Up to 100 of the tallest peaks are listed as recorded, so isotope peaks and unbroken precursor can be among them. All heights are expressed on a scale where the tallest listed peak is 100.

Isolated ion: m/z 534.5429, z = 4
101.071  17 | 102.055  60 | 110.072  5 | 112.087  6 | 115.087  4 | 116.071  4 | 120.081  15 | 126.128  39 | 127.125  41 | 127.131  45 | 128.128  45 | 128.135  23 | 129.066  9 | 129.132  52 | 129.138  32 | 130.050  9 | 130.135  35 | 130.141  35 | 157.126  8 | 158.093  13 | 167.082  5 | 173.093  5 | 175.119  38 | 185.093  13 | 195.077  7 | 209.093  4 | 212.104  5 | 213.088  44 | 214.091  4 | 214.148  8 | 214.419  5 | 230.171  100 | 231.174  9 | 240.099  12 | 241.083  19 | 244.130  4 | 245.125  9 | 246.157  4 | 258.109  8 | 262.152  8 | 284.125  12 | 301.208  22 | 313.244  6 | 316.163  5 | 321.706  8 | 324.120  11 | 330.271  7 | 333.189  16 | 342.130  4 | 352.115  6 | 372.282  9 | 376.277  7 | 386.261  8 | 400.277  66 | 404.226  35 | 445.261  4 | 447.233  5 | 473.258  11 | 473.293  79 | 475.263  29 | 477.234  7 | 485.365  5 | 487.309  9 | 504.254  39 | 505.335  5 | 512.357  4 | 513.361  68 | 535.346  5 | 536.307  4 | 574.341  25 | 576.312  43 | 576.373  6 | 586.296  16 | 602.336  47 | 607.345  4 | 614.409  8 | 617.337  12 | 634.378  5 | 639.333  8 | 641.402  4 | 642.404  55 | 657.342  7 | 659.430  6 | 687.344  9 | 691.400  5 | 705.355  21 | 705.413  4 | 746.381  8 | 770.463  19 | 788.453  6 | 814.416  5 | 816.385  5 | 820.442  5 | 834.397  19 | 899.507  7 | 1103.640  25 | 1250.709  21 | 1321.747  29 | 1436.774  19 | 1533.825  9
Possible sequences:
1) [TMT6plex]-KDEPDAFK[TMT6plex]ELGTGNR | 80%
2) K[TMT6plex]DEPDAFK[TMT6plex]ELGTGNR | 15%
Same sequence; the site is what is uncertain.
From protein: Prolyl 4-hydroxylase subunit alpha-1 (P4HA1, P13674)
Location: 435-449
Protein's organism: Homo sapiens
Observed mass: 2134.142 Da
Ion assignments (top candidate): immonium E at 102.055; immonium R-NH3 at 112.087; immonium F at 120.081; reporter at 126.128; reporter at 127.125; reporter at 127.131; reporter at 128.128; reporter at 128.135; reporter at 129.132; reporter at 129.138; reporter at 130.135; reporter at 130.141; y(1)-NH3 at 158.093; y(1) at 175.119; whole tag at 230.171; whole tag M+1 at 231.174; int. PDA at 284.125; int. DEP-H2O at 324.120; a(1) at 330.271; int. DEP at 342.130; y(4) at 447.233; b(2) at 473.293; y(5) at 504.254; a(3) at 574.341; int. AFK[TMT6plex] at 576.373; b(3) at 602.336; y(6) at 617.337; int. FK[TMT6plex]E at 634.378; int. DAFK[TMT6plex] at 691.400; int. AFK[TMT6plex]E at 705.413; y(7) at 746.381; int. PDAFK[TMT6plex] at 788.453; b(5) at 814.416; y(8) at 1103.640; y(9) at 1250.709; y(10) at 1321.747; y(11) at 1436.774; y(12) at 1533.825

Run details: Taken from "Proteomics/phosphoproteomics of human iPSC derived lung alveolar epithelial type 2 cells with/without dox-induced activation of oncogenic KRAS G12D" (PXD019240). Organism of origin: Homo sapiens. Experimental condition: strain: iPSC line with NKX2-1 GFP and SFTPC tdTomato reporters; material: iPSC-derived alveolar epithelial type 2 cells; genotype: doxycycline-inducible KRAS G12D in AAVS1; extract: whole proteome; tmt mix: doxycycline vs vehicle. Peptides were produced with trypsin as the protease. What were the spectra measured on? Q Exactive HF-X. Where isotope peaks gave a fragment's charge, it was converted to its singly charged m/z.